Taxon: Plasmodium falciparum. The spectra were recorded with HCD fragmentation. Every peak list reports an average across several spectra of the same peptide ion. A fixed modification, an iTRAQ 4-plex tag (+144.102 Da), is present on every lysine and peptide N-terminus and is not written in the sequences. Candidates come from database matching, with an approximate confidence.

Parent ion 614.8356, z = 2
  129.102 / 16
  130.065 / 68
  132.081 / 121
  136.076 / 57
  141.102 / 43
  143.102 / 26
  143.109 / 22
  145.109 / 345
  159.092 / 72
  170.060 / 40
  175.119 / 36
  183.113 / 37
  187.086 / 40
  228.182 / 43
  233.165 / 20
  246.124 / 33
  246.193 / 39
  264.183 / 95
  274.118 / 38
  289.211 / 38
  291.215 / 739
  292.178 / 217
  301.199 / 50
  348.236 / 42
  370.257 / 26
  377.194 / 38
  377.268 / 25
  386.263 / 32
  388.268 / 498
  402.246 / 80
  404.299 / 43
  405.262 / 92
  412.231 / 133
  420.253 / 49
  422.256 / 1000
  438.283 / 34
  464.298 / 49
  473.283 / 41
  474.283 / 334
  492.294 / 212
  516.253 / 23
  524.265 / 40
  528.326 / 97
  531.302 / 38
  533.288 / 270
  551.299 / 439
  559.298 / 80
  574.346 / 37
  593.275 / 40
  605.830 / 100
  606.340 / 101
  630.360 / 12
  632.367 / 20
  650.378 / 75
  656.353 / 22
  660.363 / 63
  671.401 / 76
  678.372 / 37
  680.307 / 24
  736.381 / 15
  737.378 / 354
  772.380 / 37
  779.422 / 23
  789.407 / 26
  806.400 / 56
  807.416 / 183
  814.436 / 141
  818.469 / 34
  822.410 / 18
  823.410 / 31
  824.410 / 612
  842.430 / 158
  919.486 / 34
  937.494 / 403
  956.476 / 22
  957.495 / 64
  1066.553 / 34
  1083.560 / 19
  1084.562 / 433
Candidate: FLSWEMK
Est. probability: 99%
Alternatives: none
Modified residues: only the fixed ones; Molecular formula: C53[13C]6H89N11[15N]2O13S; Calculated monoisotopic mass: 1227.6566 Da; Explained intensity: 65%
Interpreted peaks:
145.11: cleaved tag
159.09: immonium W
246.12: SW-CO internal
264.18: a1
274.12: SW internal
291.22: y1
292.18: b1
377.27: a2
405.26: b2
422.26: y2
464.30: a3
474.28: b3-H2O
492.29: b3
516.25: LSWE internal
533.29: y3-H2O
551.30: y3
605.83: p-H2O^2
606.34: p-H2O^2 M+1
650.38: a4
660.36: b4-H2O
678.37: b4
737.38: y4
779.42: a5
789.41: b5-H2O
806.40: y5-H2O
807.42: b5
824.41: y5
919.49: y6-H2O
937.49: y6